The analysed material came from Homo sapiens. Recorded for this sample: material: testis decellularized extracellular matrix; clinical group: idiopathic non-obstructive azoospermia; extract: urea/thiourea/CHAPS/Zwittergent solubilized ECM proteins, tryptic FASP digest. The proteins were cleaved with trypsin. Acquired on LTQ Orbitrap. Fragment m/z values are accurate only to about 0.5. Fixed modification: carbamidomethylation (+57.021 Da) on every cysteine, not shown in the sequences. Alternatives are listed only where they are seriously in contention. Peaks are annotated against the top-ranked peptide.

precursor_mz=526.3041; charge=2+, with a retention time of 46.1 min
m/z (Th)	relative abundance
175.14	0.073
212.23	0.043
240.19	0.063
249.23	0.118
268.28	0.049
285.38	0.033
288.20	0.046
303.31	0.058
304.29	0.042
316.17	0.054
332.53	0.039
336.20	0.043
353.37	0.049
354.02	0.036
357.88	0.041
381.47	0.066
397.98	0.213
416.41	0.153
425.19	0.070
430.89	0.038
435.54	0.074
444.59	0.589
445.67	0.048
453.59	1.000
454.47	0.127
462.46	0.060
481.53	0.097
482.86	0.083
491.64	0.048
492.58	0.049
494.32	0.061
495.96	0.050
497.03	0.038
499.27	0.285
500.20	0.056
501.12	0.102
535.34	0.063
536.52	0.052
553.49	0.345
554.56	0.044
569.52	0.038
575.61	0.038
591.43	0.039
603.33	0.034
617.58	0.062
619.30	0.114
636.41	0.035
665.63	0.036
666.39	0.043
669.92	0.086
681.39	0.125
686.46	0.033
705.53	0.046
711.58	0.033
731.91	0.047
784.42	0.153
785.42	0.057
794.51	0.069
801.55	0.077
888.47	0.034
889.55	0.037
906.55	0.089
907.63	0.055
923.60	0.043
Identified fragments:
- 240.19: b2-H2O
- 303.31: y2
- 397.98: y6²⁺
- 416.41: y3
- 453.59: b7²⁺ or y7-H2O²⁺
- 499.27: b4
- 500.20: b4 isotope
- 535.34: y4-H2O
- 553.49: y4
- 554.56: y4 isotope
- 619.30: b5-NH3
- 636.41: b5
- 681.39: y5
- 794.51: y6
- 888.47: b7-NH3
- 906.55: y7-NH3
- 907.63: y7-NH3 isotope
- 923.60: y7
Shortlist: {"QEIQHLRK": "99%"}
Modifications: none | Monoisotopic mass: 1050.5934 Da | Explained intensity: 47% | Bond coverage: 6 of 7 | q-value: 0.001 | Organism: Homo sapiens